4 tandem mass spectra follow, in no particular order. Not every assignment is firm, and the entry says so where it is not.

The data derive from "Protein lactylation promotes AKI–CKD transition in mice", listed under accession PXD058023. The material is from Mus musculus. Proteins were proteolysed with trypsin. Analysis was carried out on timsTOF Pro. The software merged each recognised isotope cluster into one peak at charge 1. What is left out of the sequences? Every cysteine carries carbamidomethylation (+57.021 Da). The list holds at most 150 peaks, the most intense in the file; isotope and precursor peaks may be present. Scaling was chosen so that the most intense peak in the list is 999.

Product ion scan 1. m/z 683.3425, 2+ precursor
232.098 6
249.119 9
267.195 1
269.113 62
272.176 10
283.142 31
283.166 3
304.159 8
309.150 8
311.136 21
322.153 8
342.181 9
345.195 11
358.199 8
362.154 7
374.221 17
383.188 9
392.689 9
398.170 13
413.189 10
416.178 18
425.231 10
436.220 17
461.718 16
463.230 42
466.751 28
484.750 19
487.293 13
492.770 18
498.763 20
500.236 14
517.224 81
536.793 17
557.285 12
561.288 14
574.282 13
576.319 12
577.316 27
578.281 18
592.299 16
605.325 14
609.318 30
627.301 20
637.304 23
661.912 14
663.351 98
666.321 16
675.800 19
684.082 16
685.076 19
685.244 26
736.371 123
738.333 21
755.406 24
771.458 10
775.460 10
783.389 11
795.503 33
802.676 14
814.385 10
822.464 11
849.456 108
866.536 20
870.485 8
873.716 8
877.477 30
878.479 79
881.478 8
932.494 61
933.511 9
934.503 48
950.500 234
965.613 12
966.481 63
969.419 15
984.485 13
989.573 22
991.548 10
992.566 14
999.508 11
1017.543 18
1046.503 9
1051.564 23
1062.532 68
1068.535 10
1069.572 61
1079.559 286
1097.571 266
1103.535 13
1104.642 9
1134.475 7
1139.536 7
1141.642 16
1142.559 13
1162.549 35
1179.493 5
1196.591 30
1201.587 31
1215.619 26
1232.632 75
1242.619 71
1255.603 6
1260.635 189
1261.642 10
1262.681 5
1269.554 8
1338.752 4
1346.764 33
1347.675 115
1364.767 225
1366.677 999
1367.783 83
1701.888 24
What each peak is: y(2) (269.113) | y(3) (416.178) | y(4) (517.224) | b(5) (637.304) | b(6) (736.371) | b(7) (849.456) | b(7)++ (425.231) | b(8) (950.500) | b(9) (1097.571) | b(10) (1260.635) | y(3)-H2O (398.170) | b(8)-H2O (932.494) | b(8)-H2O++ (466.751) | b(9)-H2O (1079.559) | b(10)-H2O (1242.619) | a(9) (1069.572) | a(10) (1232.632) | b(10) isotope (1261.642)
Best hit: GNHK[+86.0368]NVLTFYS
Confidence: strong
Chemical formula: C62H92N16O19; Calculated mass: 1364.6725 Da; Cleavages seen: 6 of 10; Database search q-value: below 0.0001; Taxon: Mus musculus; Measured neutral mass: 1364.670 Da

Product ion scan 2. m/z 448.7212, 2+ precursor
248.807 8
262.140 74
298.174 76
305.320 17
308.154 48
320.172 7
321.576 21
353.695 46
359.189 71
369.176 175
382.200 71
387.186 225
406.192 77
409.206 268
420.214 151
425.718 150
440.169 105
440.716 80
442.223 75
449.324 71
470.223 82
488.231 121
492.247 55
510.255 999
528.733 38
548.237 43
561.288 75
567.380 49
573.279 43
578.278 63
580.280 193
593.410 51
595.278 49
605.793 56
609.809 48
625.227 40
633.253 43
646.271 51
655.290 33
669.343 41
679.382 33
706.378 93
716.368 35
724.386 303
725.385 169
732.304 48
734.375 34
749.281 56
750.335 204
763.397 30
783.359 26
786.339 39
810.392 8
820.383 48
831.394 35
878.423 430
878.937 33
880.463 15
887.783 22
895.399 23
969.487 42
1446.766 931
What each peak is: y(2) (262.140) | y(3) (409.206) | y(4) (510.255) | y(5) (724.386) | y(6)++ (420.214) | b(3) (387.186) | b(4) (488.231) | b(6) (750.335) | y(4)-H2O (492.247) | y(5)-H2O (706.378) | y(5)-H2O++ (353.695) | b(3)-H2O (369.176) | b(4)-H2O (470.223) | a(3) (359.189) | internal DK[+86.0368]TF (578.278) | y(5) isotope (725.385)
Best hit: GDK[+86.0368]TFDK
Confidence: strong
Chemical formula: C39H61N9O15; Calculated mass: 895.4287 Da; Cleavages seen: 6 of 6; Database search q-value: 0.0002; Taxon: Mus musculus; Measured neutral mass: 895.428 Da

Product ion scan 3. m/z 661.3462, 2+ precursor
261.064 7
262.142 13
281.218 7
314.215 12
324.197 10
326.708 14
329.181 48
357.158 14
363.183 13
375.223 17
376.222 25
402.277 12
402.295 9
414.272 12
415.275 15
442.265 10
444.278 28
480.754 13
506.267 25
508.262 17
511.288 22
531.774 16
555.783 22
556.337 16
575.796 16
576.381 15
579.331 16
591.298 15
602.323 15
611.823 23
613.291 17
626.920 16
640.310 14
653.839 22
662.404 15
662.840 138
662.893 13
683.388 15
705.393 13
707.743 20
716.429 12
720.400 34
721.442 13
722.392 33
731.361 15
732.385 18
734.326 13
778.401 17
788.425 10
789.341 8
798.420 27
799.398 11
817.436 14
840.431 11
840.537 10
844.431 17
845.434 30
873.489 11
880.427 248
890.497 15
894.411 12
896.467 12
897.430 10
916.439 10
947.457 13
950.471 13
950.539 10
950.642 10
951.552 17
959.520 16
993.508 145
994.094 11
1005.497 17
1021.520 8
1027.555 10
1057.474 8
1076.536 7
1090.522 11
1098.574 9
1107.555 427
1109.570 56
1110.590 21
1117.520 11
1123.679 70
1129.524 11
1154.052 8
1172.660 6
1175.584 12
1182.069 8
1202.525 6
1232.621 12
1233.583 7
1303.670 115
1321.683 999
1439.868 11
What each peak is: y(2) (262.142) | y(3) (375.223) | y(4) (506.267) | y(5) (720.400) | y(6) (880.427) | y(7) (993.508) | y(8) (1107.555) | b(3) (329.181) | b(4) (442.265) | b(7) (947.457) | b(9) (1175.584) | y(8)-NH3 (1090.522) | b(6)-H2O (798.420) | b(6)-NH3 (799.398) | a(4) (414.272) | parent (1321.683)
Best hit: TLNLCK[+86.0368]MIDK
Confidence: strong
Chemical formula: C56H100N14O18S2; Calculated mass: 1320.6781 Da; Cleavages seen: 8 of 9; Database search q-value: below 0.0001; Taxon: Mus musculus; Measured neutral mass: 1320.678 Da

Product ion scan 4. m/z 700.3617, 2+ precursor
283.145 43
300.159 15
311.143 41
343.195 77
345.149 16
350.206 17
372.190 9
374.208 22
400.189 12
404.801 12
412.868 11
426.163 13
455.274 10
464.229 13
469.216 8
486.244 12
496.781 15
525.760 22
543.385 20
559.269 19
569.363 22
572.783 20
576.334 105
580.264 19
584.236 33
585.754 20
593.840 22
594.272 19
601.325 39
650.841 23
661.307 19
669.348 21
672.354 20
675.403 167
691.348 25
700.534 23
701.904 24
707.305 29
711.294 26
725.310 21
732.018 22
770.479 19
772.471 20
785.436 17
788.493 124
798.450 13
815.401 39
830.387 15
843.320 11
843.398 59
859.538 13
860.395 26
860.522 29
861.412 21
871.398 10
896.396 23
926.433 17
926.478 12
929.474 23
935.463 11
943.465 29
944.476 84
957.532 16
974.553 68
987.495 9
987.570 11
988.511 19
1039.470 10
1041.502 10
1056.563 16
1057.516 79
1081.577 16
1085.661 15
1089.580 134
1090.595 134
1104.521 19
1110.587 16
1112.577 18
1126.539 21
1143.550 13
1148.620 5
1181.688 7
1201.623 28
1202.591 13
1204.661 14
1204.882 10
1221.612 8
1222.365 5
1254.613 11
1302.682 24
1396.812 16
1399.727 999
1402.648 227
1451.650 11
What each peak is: y(4) (576.334) | y(5) (675.403) | y(6) (788.493) | y(7) (859.538) | y(8) (974.553) | y(9) (1089.580) | b(2) (311.143) | b(3) (426.163) | b(6) (725.310) | b(9) (1039.470) | y(6)-H2O (770.479) | y(8)-NH3 (957.532) | b(6)-H2O (707.305) | a(2) (283.145) | parent-H2O++ (691.348)
Best hit: FYDDAIVSQK[+86.0368]K
Confidence: moderate
Next best: FYDDAIVSQKK[+86.0368] [very weak]
Taxon: Mus musculus; Measured neutral mass: 1398.709 Da